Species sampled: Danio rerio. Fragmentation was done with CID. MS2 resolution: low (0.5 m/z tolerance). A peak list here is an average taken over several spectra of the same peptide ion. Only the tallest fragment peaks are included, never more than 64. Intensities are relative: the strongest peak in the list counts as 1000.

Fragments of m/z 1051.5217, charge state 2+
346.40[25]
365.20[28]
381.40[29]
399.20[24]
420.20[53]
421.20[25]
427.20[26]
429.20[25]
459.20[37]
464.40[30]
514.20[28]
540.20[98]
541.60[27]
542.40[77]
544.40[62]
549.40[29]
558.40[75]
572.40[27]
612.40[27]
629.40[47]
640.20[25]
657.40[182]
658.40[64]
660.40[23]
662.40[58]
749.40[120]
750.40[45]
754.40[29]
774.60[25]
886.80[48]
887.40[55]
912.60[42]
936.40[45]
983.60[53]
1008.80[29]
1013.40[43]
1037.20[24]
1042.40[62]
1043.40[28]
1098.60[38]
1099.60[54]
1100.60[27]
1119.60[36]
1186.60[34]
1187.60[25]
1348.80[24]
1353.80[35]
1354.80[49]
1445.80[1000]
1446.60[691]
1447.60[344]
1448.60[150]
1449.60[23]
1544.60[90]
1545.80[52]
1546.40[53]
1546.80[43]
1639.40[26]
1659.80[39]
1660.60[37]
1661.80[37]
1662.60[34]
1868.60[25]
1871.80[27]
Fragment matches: y4 420.20 | y5 549.40 | y6 662.40 | y7 749.40 | y8 912.60 | y9 983.60 | y10 1098.60 | y12 1348.80 | y13 1445.80 | y14 1544.60 | y15 1659.80 | b5 558.40 | b6 657.40 | b7 754.40 | b10 1119.60 | b12 1353.80 | b5-H2O 540.20 | a6 629.40 | b6 isotope 658.40 | y7 isotope 750.40
Proposed peptides:
1. VMVLDVPYSDAYSLESVSK: secure, 99%
Modified residues: none
Elemental formula: C94H148N20O32S
Share of listed intensity explained: 45%
Protein match: N-acyl-aromatic-L-amino acid amidohydrolase (carboxylate-forming) B (acy3.2, Q6DHQ3)
Order not fixed by the main ion series: V1-L4, Y8-S9, S16-K19